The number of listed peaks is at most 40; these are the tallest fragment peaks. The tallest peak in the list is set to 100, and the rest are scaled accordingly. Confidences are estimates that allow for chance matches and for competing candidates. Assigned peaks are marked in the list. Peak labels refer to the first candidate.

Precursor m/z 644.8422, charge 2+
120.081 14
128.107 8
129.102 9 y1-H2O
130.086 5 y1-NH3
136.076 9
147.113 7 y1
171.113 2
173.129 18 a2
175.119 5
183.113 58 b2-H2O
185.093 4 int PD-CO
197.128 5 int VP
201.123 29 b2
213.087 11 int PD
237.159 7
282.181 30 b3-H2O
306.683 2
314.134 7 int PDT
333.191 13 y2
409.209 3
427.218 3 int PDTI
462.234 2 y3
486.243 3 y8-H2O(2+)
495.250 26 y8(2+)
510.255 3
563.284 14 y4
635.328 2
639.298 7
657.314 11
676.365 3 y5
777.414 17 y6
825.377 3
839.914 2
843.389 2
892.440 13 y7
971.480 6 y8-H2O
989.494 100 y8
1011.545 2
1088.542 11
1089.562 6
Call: VTVPDTITEWK
ID confidence: 0.99
Competing matches: none
Modified residues: none | Molecular formula: C59H93N13O19 | Mass error: -0.9 ppm | Bonds covered: 9 of 10 | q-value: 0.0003

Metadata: This one is from Homo sapiens. The sample: material: depleted plasma; treatment: adalimumab; clinical group: axial spondyloarthritis, responder. The protein sample was treated with trypsin for digestion. Which instrument? Q Exactive HF.